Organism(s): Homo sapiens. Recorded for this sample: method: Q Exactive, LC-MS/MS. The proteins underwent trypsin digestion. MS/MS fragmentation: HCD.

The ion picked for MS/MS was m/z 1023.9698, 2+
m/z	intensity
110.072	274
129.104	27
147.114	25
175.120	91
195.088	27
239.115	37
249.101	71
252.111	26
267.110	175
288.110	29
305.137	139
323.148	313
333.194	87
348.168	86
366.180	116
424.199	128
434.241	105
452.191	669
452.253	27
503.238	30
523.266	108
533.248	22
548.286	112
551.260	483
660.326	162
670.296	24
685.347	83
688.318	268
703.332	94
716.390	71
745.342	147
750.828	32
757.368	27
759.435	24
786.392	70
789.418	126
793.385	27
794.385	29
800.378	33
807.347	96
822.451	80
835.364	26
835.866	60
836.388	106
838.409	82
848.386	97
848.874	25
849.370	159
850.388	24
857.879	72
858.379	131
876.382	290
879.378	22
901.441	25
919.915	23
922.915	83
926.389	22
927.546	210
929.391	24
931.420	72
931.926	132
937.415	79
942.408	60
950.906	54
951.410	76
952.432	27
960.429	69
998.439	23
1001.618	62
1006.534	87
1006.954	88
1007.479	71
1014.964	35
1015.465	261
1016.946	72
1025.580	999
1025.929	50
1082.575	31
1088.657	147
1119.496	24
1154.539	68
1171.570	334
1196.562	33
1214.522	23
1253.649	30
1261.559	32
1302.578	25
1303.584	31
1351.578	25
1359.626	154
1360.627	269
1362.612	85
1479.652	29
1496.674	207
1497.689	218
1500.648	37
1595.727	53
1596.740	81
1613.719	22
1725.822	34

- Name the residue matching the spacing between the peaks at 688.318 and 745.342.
  The difference is 57.024, which corresponds to glycine (G), residue mass 57.021.

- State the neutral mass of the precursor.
  The neutral mass is 2045.925 Da, from (m/z − 1.00728) × 2.

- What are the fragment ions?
  147.114 y1; 333.194 y2; 434.241 y3; 548.286 y4; 685.347 y5; 786.392 y6; 1171.570 y10; 1302.578 y11; 1359.626 y12; 1496.674 y13; 1595.727 y14; 931.420 y16(2+); 323.148 b3; 452.191 b4; 551.260 b5; 688.318 b6; 745.342 b7; 876.382 b8; 1261.559 b12; 1362.612 b13; 1613.719 b15; 807.347 b15(2+); 857.879 b16(2+); 950.906 b17(2+); 129.104 y1-18; 1154.539 y10-17; 1479.652 y13-17; 922.915 y16-17(2+); 305.137 b3-18; 533.248 b5-18; 670.296 b6-18; 858.379 b8-18; 848.874 b16-18(2+); 849.370 b16-17(2+); 942.408 b17-17(2+); 424.199 a4; 523.266 a5; 660.326 a6; 848.386 a8; 1014.964 precursor-18(2+); 1015.465 precursor-17(2+); 195.088 int. HG; 239.115 int. TH; 249.101 int. HE-18; 252.111 int. HN; 267.110 int. HE; 348.168 int. HEV-18; 366.180 int. HEV; 503.238 int. HEVH; 110.072 immonium H; 931.926 y16(2+)+i; 951.410 b17(2+)+i; 1303.584 y11+i; 1497.689 y13+i; 1596.740 y14+i

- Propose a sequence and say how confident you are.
  GQHEVHGMP[+15.9949]SANTHNTWK - 85%; GQHEVHGM[+15.9949]PSANTHNTWK - 15%

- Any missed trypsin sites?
  None.

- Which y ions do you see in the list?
  y1, y2, y3, y4, y5, y6, y10, y11, y12, y13, y14 and y16.